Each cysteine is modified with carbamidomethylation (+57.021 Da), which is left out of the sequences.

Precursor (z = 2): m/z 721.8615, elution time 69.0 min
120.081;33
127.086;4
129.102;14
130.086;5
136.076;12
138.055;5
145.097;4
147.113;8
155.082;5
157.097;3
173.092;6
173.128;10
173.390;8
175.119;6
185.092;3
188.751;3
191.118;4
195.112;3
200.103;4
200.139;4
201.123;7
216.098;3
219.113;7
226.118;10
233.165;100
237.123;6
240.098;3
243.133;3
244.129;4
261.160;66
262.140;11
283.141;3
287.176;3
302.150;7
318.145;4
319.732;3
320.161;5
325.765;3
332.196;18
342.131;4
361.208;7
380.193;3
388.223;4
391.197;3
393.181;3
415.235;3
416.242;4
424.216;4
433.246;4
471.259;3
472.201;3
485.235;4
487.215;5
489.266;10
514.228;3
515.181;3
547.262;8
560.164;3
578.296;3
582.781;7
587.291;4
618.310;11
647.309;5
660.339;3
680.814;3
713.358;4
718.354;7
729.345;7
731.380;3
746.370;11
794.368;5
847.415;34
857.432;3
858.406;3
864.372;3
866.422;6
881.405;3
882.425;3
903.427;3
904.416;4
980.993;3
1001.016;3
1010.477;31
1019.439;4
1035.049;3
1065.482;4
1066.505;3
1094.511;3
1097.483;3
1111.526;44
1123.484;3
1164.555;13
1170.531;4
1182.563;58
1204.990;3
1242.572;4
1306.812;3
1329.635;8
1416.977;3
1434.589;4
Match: IFATYTQEQVDK
Certainty: weak
Other possibilities: LFATYTQEQVDK [weak]
Leucine and isoleucine cannot be told apart here.
Observed mass: 1441.708 Da
Interpreted peaks under the best match:
mz,ion
147.113,y1 +K
262.140,y2 +D
361.208,y3 +V
489.266,y4 +Q
618.310,y5 +E
746.370,y6 +Q
847.415,y7 +T
1010.477,y8 +Y
1111.526,y9 +T
1182.563,y10 +A
1329.635,y11 +F
261.160,b2 +IF
332.196,b3 +A
433.246,b4 +T
129.102,y1-18
130.086,y1-17
244.129,y2-18
471.259,y4-18
729.345,y6-17
547.262,y9-18(2+)
582.781,y10-18(2+)
415.235,b4-18
578.296,b5-18
1065.482,b9-17
1164.555,b10-17
233.165,a2
145.097,internal AT-28
155.082,internal AT-18
173.092,internal AT
191.118,internal FA-28
219.113,internal FA
302.150,internal FAT-18
320.161,internal FAT
472.201,internal EQVD
485.235,internal QEQV
487.215,internal TQEQ
120.081,immonium F
136.076,immonium Y

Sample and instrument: Proteolysis: trypsin. The peptide ions were fragmented by HCD; the mass spectrometer was Orbitrap Fusion.